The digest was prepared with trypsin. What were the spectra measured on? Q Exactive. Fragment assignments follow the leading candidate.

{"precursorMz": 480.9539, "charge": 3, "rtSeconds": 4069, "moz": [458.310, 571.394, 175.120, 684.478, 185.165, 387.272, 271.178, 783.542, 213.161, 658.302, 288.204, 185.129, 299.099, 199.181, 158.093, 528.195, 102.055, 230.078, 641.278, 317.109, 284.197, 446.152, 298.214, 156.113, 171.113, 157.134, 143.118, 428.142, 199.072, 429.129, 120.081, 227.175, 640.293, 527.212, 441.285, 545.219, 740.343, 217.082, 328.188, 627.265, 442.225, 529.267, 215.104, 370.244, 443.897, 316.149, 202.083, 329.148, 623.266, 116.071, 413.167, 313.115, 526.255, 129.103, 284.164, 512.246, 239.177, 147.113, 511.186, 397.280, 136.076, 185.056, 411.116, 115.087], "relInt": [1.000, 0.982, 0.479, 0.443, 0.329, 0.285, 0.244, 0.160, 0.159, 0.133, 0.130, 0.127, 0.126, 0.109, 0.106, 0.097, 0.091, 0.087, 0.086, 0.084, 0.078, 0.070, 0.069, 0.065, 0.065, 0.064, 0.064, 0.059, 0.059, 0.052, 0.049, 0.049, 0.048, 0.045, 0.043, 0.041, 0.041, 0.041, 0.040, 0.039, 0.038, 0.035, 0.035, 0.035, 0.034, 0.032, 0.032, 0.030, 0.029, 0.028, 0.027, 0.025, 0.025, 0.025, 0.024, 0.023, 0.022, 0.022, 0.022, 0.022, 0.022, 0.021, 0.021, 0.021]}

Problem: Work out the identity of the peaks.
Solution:
102.055: imm E
143.118: AV-CO internal
157.134: LA-CO internal
158.093: y1-NH3
171.113: AV internal
175.120: y1
185.129: LA internal
185.165: a2
199.072: SE-H2O internal
199.181: LL-CO internal
202.083: NS internal
213.161: b2
215.104: VD internal
217.082: SE internal
227.175: LL internal
230.078: DN internal
271.178: y2-NH3
284.197: LAV internal
288.204: y2
298.214: LLA internal
299.099: DNS-H2O internal
316.149: SEV internal
317.109: DNS internal
328.188: b3
329.148: VDN internal
370.244: y3-NH3
387.272: y3
397.280: VLLA internal
441.285: y4-NH3
446.152: DNSE internal
458.310: y4
529.267: b5
571.394: y5
640.293: b6-H2O
641.278: b6-NH3
658.302: b6
684.478: y6
740.343: b7-NH3
783.542: y7

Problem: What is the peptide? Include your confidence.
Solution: IVDNSEVLLAVLR
Est. probability: 99%

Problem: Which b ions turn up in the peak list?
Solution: b2, b3, b5 and b6.

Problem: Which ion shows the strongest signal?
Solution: m/z 458.310 is identified as y4, representing the last 4 residues (AVLR), charge 1+.

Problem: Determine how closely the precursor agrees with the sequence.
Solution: The computed m/z is 480.9522; the error is therefore +3.5 ppm.